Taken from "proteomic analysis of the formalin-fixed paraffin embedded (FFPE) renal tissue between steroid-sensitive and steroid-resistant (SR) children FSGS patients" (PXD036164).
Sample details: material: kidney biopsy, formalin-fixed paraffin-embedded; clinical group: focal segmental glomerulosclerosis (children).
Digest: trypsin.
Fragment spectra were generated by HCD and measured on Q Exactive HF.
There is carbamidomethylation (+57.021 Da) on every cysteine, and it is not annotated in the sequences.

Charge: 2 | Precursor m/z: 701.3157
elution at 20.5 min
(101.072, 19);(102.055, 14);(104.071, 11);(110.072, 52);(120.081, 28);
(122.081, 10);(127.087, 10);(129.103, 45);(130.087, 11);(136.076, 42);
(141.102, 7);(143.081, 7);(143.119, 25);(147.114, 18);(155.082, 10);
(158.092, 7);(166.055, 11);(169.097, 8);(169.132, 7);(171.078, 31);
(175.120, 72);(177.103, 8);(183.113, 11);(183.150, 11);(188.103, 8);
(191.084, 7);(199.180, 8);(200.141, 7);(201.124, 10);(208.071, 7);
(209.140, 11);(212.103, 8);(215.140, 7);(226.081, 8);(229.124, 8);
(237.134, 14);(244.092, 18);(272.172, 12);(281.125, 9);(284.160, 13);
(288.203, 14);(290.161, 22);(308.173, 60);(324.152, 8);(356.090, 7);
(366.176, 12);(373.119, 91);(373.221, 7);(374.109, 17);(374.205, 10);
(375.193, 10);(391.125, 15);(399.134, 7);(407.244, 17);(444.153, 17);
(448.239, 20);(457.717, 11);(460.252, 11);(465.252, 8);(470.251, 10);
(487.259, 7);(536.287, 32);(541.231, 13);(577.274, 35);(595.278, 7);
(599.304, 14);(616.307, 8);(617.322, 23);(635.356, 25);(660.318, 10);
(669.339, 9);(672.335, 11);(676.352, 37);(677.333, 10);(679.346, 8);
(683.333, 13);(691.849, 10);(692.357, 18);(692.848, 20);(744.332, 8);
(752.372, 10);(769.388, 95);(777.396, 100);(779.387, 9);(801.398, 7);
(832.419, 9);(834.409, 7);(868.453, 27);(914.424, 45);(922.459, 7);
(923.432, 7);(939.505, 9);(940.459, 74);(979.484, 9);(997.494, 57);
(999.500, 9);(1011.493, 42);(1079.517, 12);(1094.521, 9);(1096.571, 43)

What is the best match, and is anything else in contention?
ENM(ox)AYTVECLR
Match confidence: very strong, 99%

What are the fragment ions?
102.055 → a1
136.076 → imm. Y
158.092 → y1-NH3
175.120 → y1
226.081 → b2-H2O
244.092 → b2
288.203 → y2
373.119 → b3-H2O
374.109 → b3-NH3
391.125 → b3
444.153 → b4-H2O
448.239 → y3
577.274 → y4
676.352 → y5
777.396 → y6
922.459 → y7-H2O
923.432 → y7-NH3
940.459 → y7
1011.493 → y8